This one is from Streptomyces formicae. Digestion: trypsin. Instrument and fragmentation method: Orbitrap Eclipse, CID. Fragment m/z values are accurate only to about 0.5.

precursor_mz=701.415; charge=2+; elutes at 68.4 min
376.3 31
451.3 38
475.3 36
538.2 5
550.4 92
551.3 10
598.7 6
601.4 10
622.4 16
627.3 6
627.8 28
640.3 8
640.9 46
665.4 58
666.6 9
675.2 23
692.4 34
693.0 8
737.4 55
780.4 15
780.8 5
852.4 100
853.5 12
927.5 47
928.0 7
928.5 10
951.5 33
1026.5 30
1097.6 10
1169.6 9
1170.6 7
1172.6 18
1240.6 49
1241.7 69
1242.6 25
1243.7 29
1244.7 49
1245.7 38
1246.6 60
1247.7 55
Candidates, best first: {"[TMTpro]-AVFDDVK[TMTpro]": "near certain, 99%"}
Modified residues: a TMTpro tag on the N-terminus and a TMTpro tag on K7
Molecular formula: C52[13C]14H106N10[15N]4O18
Calculated monoisotopic mass: 1400.8161 Da
Explained intensity: 52%
Bonds covered: 6 of 6
Protein match: Secreted protein (KY5_4662c, A0A291QD17)
Measured neutral mass: 1400.815 Da
Peak annotations: 451.3 y1, 550.4 y2, 665.4 y3, 780.4 y4, 927.5 y5, 1026.5 y6, 376.3 b1, 475.3 b2, 622.4 b3, 737.4 b4, 852.4 b5, 951.5 b6, 692.4 prec-18^2, 551.3 y2+i, 666.6 y3+i, 853.5 b5+i